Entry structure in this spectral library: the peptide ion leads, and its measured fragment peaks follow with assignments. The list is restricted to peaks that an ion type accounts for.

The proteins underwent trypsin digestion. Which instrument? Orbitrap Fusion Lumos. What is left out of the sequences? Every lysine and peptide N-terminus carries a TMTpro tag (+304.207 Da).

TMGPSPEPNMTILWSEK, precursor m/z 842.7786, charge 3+
159.0912 8 imm(W)
212.1023 26 internal PN
215.1381 2 internal TI
227.1019 8 internal PE
233.0949 1 internal MT
272.1745 2 internal LW-CO
300.1699 4 internal LW
305.2143 5 whole tag
343.1422 13 internal PNM
406.2616 12 b1
438.1968 7 internal PEPN
444.1894 10 internal PNMT
451.3191 36 y1
537.3011 16 b2
562.3506 15 y2-H2O
569.2368 3 internal PEPNM
580.3611 32 y2
594.3226 20 b3
649.3840 4 y3-H2O
667.3932 72 y3
670.2847 4 internal PEPNMT
750.4131 8 a5
760.3956 15 b5-H2O
778.4067 77 b5
835.4614 4 y4-H2O
836.4510 2 y4-NH3
853.4716 49 y4
948.5447 2 y5-H2O
966.5558 27 y5
976.5054 11 a7
986.4910 4 b7-H2O
1004.5015 100 b7
1079.6387 5 y6
1180.6794 3 y7
1215.5963 6 b9
1346.6373 3 b10
1429.6744 4 b11-H2O
1447.6747 3 b11
1543.7496 1 b12-NH3
1560.7784 2 b12
1561.7731 2 b12 isotope
1673.8479 1 b13
1674.8376 2 b13 isotope
Match confidence: 99%